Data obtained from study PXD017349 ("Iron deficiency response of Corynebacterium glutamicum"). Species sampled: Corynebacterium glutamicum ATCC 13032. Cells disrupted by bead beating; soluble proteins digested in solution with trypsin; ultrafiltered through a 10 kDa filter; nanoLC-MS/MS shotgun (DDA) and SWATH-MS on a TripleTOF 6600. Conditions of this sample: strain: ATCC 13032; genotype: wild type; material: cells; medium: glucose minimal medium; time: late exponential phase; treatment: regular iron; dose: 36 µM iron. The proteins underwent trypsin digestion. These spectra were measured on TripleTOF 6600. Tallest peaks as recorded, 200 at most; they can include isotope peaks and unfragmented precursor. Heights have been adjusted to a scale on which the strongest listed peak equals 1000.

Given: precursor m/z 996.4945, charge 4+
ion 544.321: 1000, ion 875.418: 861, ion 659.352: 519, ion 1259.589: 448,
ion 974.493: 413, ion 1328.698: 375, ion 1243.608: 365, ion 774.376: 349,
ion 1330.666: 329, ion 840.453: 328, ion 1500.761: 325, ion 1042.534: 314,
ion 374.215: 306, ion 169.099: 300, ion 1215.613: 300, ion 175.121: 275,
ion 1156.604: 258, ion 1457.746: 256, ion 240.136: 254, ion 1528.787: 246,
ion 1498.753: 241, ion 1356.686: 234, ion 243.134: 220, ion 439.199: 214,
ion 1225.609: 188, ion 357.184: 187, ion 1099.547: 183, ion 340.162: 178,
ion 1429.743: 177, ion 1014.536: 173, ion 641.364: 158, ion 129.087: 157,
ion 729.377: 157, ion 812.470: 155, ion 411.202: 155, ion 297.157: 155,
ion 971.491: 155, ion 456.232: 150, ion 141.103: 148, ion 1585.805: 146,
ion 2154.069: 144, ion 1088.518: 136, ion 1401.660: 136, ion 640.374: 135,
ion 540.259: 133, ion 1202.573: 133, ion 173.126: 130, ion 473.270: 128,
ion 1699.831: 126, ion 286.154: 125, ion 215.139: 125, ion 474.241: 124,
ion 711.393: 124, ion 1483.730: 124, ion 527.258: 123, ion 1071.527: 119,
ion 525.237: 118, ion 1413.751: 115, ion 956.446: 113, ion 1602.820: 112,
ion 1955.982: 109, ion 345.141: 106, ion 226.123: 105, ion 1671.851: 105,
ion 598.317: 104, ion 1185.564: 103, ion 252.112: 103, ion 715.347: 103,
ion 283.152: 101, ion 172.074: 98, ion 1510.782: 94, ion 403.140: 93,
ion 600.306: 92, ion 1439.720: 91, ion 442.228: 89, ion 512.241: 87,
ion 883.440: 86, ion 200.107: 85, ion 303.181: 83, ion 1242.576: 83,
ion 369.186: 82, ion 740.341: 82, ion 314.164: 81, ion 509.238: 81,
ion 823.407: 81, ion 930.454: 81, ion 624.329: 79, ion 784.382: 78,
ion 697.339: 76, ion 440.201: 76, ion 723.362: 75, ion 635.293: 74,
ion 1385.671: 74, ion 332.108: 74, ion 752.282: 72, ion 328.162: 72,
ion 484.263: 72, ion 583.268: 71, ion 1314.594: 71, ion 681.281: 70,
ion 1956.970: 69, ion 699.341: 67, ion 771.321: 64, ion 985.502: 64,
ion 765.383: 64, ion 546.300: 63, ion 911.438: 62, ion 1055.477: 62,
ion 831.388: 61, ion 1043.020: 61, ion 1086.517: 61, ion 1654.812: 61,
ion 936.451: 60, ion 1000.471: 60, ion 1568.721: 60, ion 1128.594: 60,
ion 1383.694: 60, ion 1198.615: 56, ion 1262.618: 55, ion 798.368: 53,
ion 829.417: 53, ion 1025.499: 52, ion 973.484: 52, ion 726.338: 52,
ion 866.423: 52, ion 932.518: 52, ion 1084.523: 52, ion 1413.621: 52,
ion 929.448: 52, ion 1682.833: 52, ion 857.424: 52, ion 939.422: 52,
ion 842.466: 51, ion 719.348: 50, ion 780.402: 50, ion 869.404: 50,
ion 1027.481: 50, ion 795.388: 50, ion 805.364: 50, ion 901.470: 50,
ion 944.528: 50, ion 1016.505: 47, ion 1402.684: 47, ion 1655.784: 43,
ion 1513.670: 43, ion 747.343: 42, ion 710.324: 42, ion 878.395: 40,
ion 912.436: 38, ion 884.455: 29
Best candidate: LEQIRAEMAGGSLTAGNKQESIEAPAAGNNVTDDAVAQR [99%]
PTMs: none
Formula: C163H272N52O62S
Share of listed intensity explained: 60%
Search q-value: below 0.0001
Organism: Corynebacterium glutamicum
Measured neutral mass: 3981.949 Da
Fragment matches: 141.103 [internal-AP-28], 169.099 [internal-AP], 175.121 [y1], 215.139 [a2], 240.136 [internal-APA], 243.134 [b2], 286.154 [y2-17], 297.157 [internal-PAAG], 303.181 [y2], 328.162 [internal-NNV], 332.108 [internal-TDD], 345.141 [internal-QES], 357.184 [y3-17], 374.215 [y3], 525.237 [internal-PAAGNN], 544.321 [y5], 640.374 [b5], 659.352 [y6], 729.377 [b14^2], 774.376 [y7], 840.453 [b7], 857.424 [y8-18], 875.418 [y8], 971.491 [b8], 974.493 [y9], 1014.536 [a9], 1025.499 [b9-17], 1042.534 [b9], 1043.020 [b20^2], 1071.527 [y10-17], 1086.517 [b21^2], 1088.518 [y10], 1099.547 [b10], 1185.564 [y11-17], 1198.615 [b23-18^2], 1202.573 [y11], 1215.613 [a12], 1225.609 [b12-18], 1242.576 [y12-17], 1243.608 [b12], 1259.589 [y12], 1328.698 [a13], 1356.686 [b13], 1401.660 [y14], 1429.743 [a14], 1439.720 [b14-18], 1457.746 [b14], 1498.753 [y15], 1510.782 [b15-18], 1528.787 [b15], 1585.805 [b16], 1671.851 [a17], 1682.833 [b17-17], 1699.831 [b17], 1955.982 [b19], 1956.970 [b19 isotope], 2154.069 [b21-18]